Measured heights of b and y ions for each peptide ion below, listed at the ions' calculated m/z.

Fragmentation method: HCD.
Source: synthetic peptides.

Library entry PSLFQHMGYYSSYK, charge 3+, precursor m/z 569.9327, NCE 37
147.113 | 100 = y1+
185.092 | 53 = b2+
199.108 | 7 = y3++
298.176 | 33 = b3+
310.176 | 66 = y2+
355.685 | 16 = b6++
397.208 | 44 = y3+
445.245 | 18 = b4+
484.240 | 52 = y4+
568.247 | 33 = y9++
573.303 | 26 = b5+
647.304 | 33 = y5+
710.362 | 19 = b6+
805.869 | 6 = y13++
810.367 | 17 = y6+
867.388 | 100 = y7+
998.429 | 60 = y8+
1135.488 | 40 = y9+

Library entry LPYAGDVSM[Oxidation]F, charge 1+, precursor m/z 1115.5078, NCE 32
166.086 | 1 = y1+
211.144 | 44 = b2+
313.122 | 35 = y2+
374.207 | 38 = b3+
400.154 | 31 = y3+
445.245 | 38 = b4+
499.222 | 4 = y4+
502.266 | 10 = b5+
617.293 | 100 = b6+
716.361 | 23 = b7+
742.308 | 6 = y7+
803.393 | 9 = b8+
905.371 | 1 = y8+
950.429 | 3 = b9+
1002.424 | 12 = y9+

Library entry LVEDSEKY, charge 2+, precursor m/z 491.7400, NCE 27
182.081 | 4 = y1+
213.160 | 32 = b2+
310.176 | 5 = y2+
342.202 | 2 = b3+
435.198 | 3 = y7++
439.219 | 1 = y3+
526.251 | 6 = y4+
641.278 | 13 = y5+
673.304 | 1 = b6+
770.320 | 100 = y6+
801.399 | 1 = b7+
869.389 | 19 = y7+

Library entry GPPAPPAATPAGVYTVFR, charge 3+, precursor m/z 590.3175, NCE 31
155.081 | 100 = b2+
175.119 | 13 = y1+
252.134 | 33 = b3+
323.171 | 20 = b4+
522.303 | 13 = y4+
588.314 | 13 = b7+
685.367 | 27 = y5+
723.891 | 7 = y14++
841.457 | 20 = y7+
912.494 | 13 = y8+
1009.547 | 7 = y9+